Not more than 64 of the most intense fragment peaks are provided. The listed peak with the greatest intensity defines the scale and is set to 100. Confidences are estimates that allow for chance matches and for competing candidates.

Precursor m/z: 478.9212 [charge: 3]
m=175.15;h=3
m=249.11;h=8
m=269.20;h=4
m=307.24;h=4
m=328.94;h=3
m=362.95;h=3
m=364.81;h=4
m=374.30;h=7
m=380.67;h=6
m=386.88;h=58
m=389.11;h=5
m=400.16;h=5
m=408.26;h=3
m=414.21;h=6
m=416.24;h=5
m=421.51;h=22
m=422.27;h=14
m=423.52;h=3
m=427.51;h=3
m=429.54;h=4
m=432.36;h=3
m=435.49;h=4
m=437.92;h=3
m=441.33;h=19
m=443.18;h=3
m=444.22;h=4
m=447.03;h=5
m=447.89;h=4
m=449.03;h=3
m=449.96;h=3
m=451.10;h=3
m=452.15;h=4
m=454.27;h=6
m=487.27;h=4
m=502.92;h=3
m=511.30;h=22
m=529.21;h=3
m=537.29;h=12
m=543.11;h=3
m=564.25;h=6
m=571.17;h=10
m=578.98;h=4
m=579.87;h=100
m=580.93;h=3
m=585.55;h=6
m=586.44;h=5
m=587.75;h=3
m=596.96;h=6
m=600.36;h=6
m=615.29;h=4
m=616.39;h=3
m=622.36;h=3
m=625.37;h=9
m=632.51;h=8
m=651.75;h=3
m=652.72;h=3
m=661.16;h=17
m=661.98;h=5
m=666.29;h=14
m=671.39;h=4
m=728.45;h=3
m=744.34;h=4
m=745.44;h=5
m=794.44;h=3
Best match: LYHNLQEYAKR - 0.99
Calculated mass: 1433.7415 Da | Precursor error: +0.2 ppm | Intensity explained: 50% | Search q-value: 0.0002 | Order taken from the database: N4-L5, A9-K10
Assignments: [(175.15, "y1+"), (249.11, "a2+"), (374.30, "y3+"), (386.88, "y9+++"), (414.21, "b3+"), (511.30, "y8++ or b4-NH3+"), (537.29, "y4+"), (571.17, "y9-H2O++ or y9-NH3++"), (579.87, "y9++"), (661.16, "y10++"), (666.29, "y5+"), (794.44, "y6+")]

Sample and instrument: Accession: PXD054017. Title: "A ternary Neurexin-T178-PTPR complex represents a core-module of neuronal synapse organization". Organisms in this study: Mus musculus and Rattus norvegicus. Sample conditions: material: brain membrane fraction; treatment: affinity purification with anti-GBRG2; method: Orbitrap Elite, CID top10. Proteins were cut into peptides with trypsin. The fragment scans are low resolution (about ±0.5 m/z).